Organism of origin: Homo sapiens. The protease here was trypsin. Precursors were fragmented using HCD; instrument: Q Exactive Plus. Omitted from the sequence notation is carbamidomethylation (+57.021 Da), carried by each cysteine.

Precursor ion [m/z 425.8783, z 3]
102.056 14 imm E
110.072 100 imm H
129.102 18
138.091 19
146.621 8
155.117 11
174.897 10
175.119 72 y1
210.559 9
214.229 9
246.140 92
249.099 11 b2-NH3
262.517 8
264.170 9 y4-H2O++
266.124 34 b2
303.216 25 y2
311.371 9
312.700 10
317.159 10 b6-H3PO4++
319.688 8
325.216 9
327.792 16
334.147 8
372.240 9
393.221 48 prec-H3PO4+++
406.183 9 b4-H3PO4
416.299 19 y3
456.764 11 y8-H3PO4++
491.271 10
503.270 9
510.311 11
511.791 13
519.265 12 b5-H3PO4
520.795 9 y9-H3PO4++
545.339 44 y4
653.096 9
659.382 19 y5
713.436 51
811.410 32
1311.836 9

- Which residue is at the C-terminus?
  R (arginine).

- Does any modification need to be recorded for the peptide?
  Yes, the peptide bears phosphorylation on S4.

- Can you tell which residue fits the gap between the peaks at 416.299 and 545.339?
  Observed difference: 129.040. Matching residue: glutamate (E). Residue mass: 129.043.

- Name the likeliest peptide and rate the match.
  HQAS[Phospho]INELKR
ID confidence: 99%

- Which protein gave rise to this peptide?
  Band 4.1-like protein 1 (EPB41L1, Q9H4G0), residues 507 to 516.

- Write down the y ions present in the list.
  y1, y2, y3, y4 and y5.

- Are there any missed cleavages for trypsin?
  The missed-cleavage count is 1, with no cut after K9.

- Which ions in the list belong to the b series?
  b2.